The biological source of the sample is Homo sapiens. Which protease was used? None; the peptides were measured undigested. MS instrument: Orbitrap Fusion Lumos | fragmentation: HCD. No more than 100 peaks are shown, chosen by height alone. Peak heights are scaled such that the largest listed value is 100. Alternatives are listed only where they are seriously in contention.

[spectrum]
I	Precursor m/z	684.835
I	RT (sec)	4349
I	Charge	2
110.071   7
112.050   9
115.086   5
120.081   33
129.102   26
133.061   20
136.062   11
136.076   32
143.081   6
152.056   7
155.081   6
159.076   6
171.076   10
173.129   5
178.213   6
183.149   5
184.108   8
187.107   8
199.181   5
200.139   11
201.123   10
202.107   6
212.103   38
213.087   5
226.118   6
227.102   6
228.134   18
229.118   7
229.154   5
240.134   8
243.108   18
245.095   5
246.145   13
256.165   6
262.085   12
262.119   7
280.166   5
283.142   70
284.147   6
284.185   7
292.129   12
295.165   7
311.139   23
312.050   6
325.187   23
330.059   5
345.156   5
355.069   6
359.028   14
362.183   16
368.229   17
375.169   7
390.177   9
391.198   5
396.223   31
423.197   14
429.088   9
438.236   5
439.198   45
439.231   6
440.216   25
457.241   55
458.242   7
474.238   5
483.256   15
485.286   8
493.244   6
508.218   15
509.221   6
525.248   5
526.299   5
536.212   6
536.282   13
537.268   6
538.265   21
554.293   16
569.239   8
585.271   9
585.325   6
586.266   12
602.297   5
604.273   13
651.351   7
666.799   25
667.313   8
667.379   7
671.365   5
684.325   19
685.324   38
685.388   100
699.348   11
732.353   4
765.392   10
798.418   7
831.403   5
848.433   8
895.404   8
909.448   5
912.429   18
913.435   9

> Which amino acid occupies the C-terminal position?
Asparagine, i.e. N.

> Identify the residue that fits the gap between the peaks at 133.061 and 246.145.
The observed gap, 113.084, agrees with the residue mass of leucine or isoleucine (L/I), 113.084.

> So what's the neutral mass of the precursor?
The neutral mass is 1367.655 Da, from (m/z − 1.00728) × 2.

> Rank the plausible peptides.
FYQVLNM[+15.9949]PNLN (near certain)

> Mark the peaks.
120.081 immonium F | 133.061 y1 | 136.076 immonium Y | 228.134 y2-H2O | 229.118 y2-NH3 | 246.145 y2 | 283.142 a2 | 284.147 a2 M+1 | 311.139 b2 | 325.187 internal PNL | 375.169 internal LNM[+15.9949] | 391.198 internal YQV | 439.198 b3 | 439.231 y4-H2O | 440.216 y4-NH3 | 457.241 y4 | 458.242 y4 M+1 | 474.238 internal VLNM[+15.9949] | 538.265 b4 | 604.273 y5 | 651.351 b5 | 765.392 b6 | 831.403 y7 | 848.433 b7-CH4SO | 895.404 b7-NH3 | 912.429 b7 | 913.435 b7 M+1

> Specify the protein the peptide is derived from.
Immunoglobulin G-binding protein A (spa, P38507, Staphylococcus aureus), residues 47 to 57.

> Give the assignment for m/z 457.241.
m/z 457.241 corresponds to y4, i.e. the last 4 residues (PNLN), charge 1+.

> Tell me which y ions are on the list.
y1, y2, y4, y5 and y7.

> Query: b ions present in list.
b2, b3, b4, b5, b6 and b7.